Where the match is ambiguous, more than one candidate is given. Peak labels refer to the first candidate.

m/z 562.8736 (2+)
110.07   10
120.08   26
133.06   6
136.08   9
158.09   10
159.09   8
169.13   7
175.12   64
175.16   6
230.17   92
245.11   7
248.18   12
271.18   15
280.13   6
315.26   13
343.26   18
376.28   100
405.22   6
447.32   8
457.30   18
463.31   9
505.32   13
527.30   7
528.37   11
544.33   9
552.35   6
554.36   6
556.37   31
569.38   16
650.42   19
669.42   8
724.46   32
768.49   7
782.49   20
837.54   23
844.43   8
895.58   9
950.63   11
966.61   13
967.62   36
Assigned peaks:
mz,ion
175.12,y1 +R
569.38,y5
782.49,y7 +NV
343.26,b1 +(tmt)-L
457.30,b2 +N
556.37,b3 +V
724.46,b5 +PA
837.54,b6 +I
950.63,b7 +L
158.09,y1-NH3
271.18,y2-NH3
552.35,y5-NH3
315.26,a1
528.37,a3
554.36,precursor-NH3++
230.17,intact tag
Proposed peptide: (tmt)-LNVPAILR
Certainty: confident
Elemental formula: C49[13C]4H94N13[15N]O12 | Theoretical neutral mass: 1123.7280 Da | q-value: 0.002 | Protein: PHD finger protein 14 (Phf14, A0A0G2K7P2) | Taxon: Rattus norvegicus | Neutral mass: 1123.733 Da

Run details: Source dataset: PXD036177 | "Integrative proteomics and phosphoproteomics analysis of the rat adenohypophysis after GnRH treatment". Sampled organism(s): Rattus norvegicus. The sample: material: adenohypophysis; multiplexed conditions: negative control and GnRH (gonadorelin) treated. Proteins were subjected to digestion with trypsin. MS/MS on Q Exactive HF, fragmentation by HCD.